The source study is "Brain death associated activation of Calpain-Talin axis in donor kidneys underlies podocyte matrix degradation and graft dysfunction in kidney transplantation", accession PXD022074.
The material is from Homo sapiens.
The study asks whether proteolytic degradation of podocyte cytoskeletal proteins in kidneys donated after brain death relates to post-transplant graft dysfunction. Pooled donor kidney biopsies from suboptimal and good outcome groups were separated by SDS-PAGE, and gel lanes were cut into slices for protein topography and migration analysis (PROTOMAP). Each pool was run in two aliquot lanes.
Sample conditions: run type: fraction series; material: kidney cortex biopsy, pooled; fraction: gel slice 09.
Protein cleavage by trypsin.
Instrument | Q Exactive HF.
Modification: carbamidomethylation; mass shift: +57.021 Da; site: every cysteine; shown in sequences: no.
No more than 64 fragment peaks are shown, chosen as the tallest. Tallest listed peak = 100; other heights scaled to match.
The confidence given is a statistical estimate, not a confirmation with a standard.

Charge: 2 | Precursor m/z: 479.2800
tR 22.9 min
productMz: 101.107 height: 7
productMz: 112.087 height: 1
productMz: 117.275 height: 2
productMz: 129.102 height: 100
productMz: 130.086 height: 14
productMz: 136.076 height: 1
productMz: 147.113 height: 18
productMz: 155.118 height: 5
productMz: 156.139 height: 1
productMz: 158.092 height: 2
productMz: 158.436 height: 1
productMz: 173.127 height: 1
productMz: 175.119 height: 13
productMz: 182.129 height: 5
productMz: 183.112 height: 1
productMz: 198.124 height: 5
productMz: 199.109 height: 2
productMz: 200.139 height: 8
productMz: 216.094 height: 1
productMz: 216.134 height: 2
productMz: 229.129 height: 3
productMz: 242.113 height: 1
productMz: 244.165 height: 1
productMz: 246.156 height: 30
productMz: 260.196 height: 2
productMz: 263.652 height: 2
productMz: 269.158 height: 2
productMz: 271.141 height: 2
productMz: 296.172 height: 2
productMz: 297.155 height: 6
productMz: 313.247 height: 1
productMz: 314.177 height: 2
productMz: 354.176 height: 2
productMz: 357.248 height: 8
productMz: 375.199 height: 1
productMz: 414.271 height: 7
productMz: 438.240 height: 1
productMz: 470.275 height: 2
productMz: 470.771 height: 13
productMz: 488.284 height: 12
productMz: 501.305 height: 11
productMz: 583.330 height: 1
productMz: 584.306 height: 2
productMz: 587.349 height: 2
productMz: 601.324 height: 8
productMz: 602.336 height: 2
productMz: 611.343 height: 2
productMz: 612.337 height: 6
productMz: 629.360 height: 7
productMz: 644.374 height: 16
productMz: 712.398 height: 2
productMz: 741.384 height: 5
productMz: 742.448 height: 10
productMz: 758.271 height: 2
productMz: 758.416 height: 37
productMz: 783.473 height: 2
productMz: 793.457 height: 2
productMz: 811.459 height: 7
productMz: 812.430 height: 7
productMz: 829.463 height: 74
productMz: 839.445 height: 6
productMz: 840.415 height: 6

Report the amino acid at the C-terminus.
R, arginine.

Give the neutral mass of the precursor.
From (m/z − 1.00728) × 2 we get 956.545 Da.

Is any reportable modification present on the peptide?
None.

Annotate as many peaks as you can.
y1+ 175.119
y2+ 246.156
y3+ 375.199
y4+ 488.284
y5+ 587.349
y6+ 644.374
y7+ 758.416
y8+ 829.463
b2+ 200.139
b3+ 314.177
b5+ 470.275
b7+ 712.398
y1-NH3+ 158.092
y2-NH3+ 229.129
y7-NH3+ 741.384
y8-NH3+ 812.430
b2-H2O+ 182.129
b2-NH3+ 183.112
b3-H2O+ 296.172
b3-NH3+ 297.155
b4-NH3+ 354.176
a1+ 101.107
parent-NH3++ 470.771
internal-NGV 271.141
imm. R-NH3 112.087

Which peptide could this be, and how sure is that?
KANGVLEAR (prob. 99%)
Probable co-eluting peptide: KSIQSGPLK/2 at m/z 479.29, with y1+ 147.113, b2+ 216.134, y2+ 260.196, y3+ 357.248, y4+ 414.271, y5+ 501.305, y6+ 629.360, y7+ 742.448